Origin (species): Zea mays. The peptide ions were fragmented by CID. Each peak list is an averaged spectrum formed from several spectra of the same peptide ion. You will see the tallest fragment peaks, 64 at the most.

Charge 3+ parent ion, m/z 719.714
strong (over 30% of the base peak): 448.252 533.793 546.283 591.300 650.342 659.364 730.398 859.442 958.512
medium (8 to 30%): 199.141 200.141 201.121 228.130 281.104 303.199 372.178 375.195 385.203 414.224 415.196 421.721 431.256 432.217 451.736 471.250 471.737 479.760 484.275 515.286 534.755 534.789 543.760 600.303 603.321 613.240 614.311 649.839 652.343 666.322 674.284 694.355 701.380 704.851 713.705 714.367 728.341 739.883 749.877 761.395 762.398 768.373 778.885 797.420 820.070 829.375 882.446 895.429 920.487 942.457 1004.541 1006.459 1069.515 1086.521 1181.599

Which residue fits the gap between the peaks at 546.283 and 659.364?
The peaks are 113.081 apart, matching leucine or isoleucine (L/I) with residue mass 113.084.

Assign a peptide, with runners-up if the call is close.
VVEGVEDTLGSIVEAIDQGVK
Estimated probability: 0.99

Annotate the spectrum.
859.442 (y8), 730.398 (y7), 958.512 (y9), 659.364 (y6), 546.283 (y5), 199.141 (b2), 431.256 (y4), 484.275 (b5), 303.199 (y3), 385.203 (b4), 829.375 (b8), 414.224 (y4-NH3), 479.760 (y9++), 1086.521 (b11), 1181.599 (b12-H2O), 201.121 (internal-SI), 728.341 (b7), 713.705 (parent-H2O+++), 942.457 (b9), 471.250 (y9-NH3++), 200.141 (b2 iso1)